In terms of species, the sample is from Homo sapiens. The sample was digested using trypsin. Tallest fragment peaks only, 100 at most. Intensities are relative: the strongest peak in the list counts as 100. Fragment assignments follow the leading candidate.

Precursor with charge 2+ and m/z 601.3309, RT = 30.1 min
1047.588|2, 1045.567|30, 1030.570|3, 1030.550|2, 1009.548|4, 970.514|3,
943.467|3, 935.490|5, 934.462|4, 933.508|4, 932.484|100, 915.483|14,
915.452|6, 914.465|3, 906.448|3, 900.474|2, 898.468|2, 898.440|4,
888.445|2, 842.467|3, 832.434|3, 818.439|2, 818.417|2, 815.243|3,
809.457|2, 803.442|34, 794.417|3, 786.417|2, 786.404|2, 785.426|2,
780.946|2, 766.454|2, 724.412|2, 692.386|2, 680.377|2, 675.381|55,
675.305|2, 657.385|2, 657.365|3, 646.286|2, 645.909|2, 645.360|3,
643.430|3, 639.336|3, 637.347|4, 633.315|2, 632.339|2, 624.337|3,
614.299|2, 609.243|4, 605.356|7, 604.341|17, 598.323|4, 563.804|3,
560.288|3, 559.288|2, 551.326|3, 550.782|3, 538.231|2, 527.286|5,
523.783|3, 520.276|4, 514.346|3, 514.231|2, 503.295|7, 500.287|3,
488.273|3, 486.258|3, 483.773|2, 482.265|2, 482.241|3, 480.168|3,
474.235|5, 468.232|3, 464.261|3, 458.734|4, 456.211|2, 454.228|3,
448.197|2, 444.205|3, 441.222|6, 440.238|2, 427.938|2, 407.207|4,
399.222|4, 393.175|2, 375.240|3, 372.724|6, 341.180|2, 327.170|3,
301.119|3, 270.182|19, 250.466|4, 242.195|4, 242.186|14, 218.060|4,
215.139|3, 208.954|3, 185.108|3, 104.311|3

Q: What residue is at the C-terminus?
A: It is arginine (R).

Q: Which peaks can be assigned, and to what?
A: 242.19 is a2, 270.18 is b2, 375.24 is y3, 399.22 is b3, 503.30 is y4, 527.29 is b4, 598.32 is b5, 604.34 is y5, 657.37 is y6-18, 675.38 is y6, 785.43 is y7-18, 786.42 is y7-17, 803.44 is y7, 914.47 is b8, 915.45 is y8-17, 932.48 is y8, 1009.55 is b9-18, 1045.57 is y9

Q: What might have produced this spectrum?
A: [+57.0215]-VLEQATQSLR (fairly confident, 85%)

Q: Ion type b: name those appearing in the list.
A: b2, b3, b4, b5 and b8.

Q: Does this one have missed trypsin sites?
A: No site was missed.